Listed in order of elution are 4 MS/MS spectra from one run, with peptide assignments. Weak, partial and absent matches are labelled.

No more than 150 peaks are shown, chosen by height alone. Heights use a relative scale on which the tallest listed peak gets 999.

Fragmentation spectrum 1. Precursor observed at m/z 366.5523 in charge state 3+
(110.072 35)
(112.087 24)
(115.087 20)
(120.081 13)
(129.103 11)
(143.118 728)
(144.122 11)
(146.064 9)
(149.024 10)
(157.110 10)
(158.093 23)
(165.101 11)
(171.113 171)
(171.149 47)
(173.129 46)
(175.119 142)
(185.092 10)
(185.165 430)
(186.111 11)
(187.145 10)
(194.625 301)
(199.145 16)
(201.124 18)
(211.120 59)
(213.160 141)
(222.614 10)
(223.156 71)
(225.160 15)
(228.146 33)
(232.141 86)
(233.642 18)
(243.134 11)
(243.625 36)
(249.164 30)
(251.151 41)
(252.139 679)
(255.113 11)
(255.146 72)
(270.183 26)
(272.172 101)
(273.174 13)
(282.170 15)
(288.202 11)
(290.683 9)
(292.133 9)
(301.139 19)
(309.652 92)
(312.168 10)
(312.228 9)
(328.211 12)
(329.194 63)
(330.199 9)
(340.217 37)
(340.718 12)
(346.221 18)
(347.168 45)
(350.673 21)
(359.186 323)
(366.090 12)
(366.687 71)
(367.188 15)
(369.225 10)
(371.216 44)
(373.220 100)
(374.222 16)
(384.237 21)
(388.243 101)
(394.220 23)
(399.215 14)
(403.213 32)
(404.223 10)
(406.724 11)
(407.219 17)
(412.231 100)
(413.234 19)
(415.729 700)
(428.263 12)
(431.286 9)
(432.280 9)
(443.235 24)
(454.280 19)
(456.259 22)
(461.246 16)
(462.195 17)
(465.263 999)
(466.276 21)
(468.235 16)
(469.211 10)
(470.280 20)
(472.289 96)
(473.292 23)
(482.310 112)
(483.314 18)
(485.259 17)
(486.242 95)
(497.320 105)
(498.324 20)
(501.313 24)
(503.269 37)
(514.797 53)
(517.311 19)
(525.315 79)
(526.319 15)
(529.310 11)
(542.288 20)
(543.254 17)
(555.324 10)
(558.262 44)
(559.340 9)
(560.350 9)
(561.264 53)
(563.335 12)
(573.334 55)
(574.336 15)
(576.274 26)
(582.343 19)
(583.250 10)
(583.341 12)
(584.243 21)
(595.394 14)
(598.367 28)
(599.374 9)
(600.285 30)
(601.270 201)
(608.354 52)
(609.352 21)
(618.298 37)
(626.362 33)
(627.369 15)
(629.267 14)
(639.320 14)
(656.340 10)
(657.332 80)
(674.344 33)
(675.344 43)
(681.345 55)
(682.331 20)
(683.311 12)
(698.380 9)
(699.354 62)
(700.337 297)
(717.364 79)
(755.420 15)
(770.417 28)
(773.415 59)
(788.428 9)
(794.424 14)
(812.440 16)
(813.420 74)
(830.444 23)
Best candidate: ARPSLTVTPR
Confidence in the match: 0.90
Annotated peaks:
* 112.087 = R-17 immonium
* 157.110 = y1-18
* 158.093 = y1-17
* 175.119 = y1
* 211.120 = b2-17
* 228.146 = b2
* 255.146 = y2-17
* 272.172 = y2
* 273.174 = y2 iso1
* 373.220 = y3
* 374.222 = y3 iso1
* 384.237 = a4
* 394.220 = b4-18
* 412.231 = b4
* 413.234 = b4 iso1
* 454.280 = y4-18
* 472.289 = y4
* 473.292 = y4 iso1
* 497.320 = a5
* 498.324 = a5 iso1
* 525.315 = b5
* 526.319 = b5 iso1
* 555.324 = y5-18
* 573.334 = y5
* 574.336 = y5 iso1
* 598.367 = a6
* 599.374 = a6 iso1
* 608.354 = b6-18
* 609.352 = b6-18 iso1
* 626.362 = b6
* 627.369 = b6 iso1
Probably co-isolated: AVVIVDDRGR (3+), giving b2 171.113, y2 232.141, b3 270.183, y3 388.243, y4 503.269, y5 618.298, y6 717.364, y7 830.444

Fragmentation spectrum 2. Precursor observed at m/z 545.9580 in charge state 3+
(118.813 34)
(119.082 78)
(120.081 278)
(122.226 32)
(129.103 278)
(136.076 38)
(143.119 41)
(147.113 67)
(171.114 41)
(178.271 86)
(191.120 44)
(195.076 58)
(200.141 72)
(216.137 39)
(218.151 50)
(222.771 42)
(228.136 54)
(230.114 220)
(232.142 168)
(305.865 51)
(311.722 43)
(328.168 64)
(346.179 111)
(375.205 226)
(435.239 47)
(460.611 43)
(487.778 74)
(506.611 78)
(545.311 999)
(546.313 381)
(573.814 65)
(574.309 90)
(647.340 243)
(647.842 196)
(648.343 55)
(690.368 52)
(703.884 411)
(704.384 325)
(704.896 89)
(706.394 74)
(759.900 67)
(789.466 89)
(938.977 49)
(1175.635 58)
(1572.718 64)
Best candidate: TQIFGDRKPVFDGR
Confidence in the match: 0.90
Annotated peaks:
* 120.081 = F immonium
* 230.114 = b2
* 232.142 = y2
* 487.778 = y8^2
* 573.814 = y10^2
* 647.340 = y11^2
* 647.842 = y11^2 iso1
* 648.343 = y11^2 iso2
* 690.368 = y6
* 703.884 = y12^2
* 704.384 = y12^2 iso1

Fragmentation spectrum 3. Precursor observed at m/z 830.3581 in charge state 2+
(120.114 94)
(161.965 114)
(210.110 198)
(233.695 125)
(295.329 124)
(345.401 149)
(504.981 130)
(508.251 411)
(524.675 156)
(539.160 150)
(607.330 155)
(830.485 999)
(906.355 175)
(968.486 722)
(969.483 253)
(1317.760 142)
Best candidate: SNDM(ox)NNPTYVGFER
Confidence in the match: 0.60
Annotated peaks:
* 508.251 = y4
* 607.330 = y5
* 968.486 = y8
* 969.483 = y8 iso1

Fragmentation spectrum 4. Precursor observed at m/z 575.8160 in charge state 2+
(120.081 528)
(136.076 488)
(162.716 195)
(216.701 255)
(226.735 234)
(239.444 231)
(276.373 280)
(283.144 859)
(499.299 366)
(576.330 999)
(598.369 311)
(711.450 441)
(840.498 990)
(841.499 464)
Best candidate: FYELVNPLR
Confidence in the match: 0.99
Annotated peaks:
* 120.081 = F immonium
* 136.076 = Y immonium
* 283.144 = a2
* 499.299 = y4
* 598.369 = y5
* 711.450 = y6
* 840.498 = y7
* 841.499 = y7 iso1

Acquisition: The biological source of the sample is Homo sapiens. The study seeks proteins that interact with EZH2 in the multiple myeloma cell line RPMI8226. Cells transfected with HA-tagged EZH2 were immunoprecipitated with an anti-HA antibody, the precipitate separated by SDS-PAGE, and stained bands analysed by LC-MS/MS; the two runs appear to be search results for bands containing EZH2 and AP2alpha. Anti-HA immunoprecipitation from HA-EZH2-transfected RPMI8226 cells; SDS-PAGE, Coomassie-stained bands excised, reduced/alkylated, trypsin digested; nano-LC-MS/MS on LTQ Orbitrap with 1100 HPLC. Recorded for this sample: strain: RPMI8226; material: myeloma cell line immunoprecipitate; genotype: transfected with HA-EZH2 plasmid; treatment: anti-HA immunoprecipitation (bait HA-EZH2); extract: anti-HA immunoprecipitate, SDS-PAGE gel band, trypsin digest. The sample was digested using trypsin. MS/MS on LTQ Orbitrap, fragmentation by HCD.